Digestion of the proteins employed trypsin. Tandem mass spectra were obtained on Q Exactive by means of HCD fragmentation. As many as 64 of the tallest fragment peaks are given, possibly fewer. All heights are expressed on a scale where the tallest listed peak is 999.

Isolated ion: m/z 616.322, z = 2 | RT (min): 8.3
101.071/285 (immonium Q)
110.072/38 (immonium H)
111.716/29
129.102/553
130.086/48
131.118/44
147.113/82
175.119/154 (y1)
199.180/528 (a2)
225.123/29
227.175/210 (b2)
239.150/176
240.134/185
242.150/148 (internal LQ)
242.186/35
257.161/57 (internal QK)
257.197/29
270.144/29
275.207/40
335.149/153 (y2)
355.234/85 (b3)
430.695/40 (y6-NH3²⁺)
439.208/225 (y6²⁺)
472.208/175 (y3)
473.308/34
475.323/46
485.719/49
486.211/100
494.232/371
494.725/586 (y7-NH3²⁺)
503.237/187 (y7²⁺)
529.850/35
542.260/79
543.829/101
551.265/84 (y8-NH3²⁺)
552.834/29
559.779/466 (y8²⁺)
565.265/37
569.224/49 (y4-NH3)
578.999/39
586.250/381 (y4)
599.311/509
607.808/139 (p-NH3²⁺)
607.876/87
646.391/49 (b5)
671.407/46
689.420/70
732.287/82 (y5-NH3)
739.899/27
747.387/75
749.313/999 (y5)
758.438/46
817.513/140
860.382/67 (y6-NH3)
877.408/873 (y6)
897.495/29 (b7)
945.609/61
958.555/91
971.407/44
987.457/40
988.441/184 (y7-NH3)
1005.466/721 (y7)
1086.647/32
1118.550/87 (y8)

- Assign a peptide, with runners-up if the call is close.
  ILQKYNHC[Carbamidomethyl]R (secure)

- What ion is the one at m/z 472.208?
  The peak at m/z 472.208 is y3: the last 3 residues (HCR), charge 1+.